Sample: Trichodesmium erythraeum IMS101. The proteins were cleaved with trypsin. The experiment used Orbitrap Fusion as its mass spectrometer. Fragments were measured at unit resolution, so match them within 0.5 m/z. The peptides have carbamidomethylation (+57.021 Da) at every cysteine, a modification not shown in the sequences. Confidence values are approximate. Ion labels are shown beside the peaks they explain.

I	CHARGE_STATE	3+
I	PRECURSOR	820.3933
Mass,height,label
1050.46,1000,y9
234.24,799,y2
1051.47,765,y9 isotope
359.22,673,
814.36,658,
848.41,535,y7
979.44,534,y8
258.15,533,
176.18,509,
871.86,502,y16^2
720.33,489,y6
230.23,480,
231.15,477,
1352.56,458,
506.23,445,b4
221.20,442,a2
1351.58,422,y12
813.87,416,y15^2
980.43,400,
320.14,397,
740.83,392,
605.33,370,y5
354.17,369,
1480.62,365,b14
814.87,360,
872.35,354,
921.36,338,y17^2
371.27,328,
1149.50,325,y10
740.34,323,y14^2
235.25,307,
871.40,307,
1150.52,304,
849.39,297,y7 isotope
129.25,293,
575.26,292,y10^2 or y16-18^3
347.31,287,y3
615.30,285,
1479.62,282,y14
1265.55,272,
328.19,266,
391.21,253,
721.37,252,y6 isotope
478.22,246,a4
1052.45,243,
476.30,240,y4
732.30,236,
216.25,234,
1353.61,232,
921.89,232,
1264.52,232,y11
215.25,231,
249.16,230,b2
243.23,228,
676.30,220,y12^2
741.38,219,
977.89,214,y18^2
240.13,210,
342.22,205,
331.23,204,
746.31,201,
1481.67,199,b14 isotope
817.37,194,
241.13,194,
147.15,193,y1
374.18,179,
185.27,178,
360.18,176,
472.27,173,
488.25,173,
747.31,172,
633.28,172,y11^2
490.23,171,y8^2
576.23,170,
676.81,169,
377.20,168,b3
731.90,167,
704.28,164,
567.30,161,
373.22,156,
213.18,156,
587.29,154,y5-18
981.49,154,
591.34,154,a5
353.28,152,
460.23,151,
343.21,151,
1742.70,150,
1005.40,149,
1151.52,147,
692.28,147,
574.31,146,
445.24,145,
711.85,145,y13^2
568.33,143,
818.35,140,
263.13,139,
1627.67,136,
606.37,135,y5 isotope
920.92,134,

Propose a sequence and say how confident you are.
FTQELVDFGASDVAMKDEEISK
Confidence: almost certain, 99%

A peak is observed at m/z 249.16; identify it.
m/z 249.16 is due to b2, that is, the first 2 residues (FT), charge 1+.

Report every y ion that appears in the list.
y1, y2, y3, y4, y5, y6, y7, y8, y9, y10, y11, y12, y13, y14, y15, y16, y17 and y18.

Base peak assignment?
That's y9 at m/z 1050.46, in other words the last 9 residues (AMKDEEISK), charge 1+.

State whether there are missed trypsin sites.
Yes: after K16 (1 in all).